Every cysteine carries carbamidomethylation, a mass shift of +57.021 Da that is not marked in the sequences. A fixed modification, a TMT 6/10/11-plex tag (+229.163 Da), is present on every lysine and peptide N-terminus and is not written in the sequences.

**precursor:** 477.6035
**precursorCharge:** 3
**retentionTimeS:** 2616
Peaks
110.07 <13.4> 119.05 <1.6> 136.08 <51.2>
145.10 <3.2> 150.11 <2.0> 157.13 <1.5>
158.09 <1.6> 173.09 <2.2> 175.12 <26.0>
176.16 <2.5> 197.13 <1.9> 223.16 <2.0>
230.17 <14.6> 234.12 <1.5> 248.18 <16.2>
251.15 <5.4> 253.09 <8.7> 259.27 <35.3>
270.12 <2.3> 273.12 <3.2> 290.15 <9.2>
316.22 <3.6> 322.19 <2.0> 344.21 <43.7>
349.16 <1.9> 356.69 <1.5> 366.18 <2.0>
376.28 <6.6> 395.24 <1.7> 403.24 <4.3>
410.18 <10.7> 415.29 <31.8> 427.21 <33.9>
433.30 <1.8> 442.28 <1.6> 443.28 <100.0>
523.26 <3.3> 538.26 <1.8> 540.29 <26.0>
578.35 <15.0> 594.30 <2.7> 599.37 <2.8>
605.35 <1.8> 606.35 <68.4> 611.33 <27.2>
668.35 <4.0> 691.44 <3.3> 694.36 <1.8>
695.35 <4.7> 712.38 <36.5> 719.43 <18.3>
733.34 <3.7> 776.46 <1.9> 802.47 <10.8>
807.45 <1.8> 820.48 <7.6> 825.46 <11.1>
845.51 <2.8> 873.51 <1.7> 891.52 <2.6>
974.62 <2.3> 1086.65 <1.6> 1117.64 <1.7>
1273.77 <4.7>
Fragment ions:
175.12  y1 +R
290.15  y2 +D
427.21  y3 +H
540.29  y4 +L
611.33  y5 +A
712.38  y6 +T
356.69  y6++
825.46  y7 +L
344.21  b1 +N
443.28  b2 +V
606.35  b3 +Y
719.43  b4 +L
820.48  b5 +T
891.52  b6 +A
158.09  y1-NH3
273.12  y2-NH3
410.18  y3-NH3
523.26  y4-NH3
594.30  y5-NH3
694.36  y6-H2O
695.35  y6-NH3
807.45  y7-H2O
802.47  b5-H2O
873.51  b6-H2O
316.22  a1
415.29  a2
578.35  a3
691.44  a4
145.10  internal-TA-CO
173.09  internal-TA
223.16  internal-LH-CO
251.15  internal-LH
253.09  internal-HD
322.19  internal-ALH
366.18  internal-LHD
110.07  Imm-H
136.08  Imm-Y
230.17  whole tag
Candidates:
- NVYLTALHDR (99%)
Mods: only the fixed ones
Calculated mass: 1429.7881 Da
Error: +0.4 ppm
Bonds covered: 9 of 9
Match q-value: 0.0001
Source protein: NAD-dependent malic enzyme 3 (malS, O34389)
Residues: 75-84
Protein's organism: Bacillus subtilis
Residues whose order the peaks leave open: none

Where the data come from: Species of origin: Bacillus subtilis PY79. The proteins had been digested by trypsin. MS used: Orbitrap Fusion.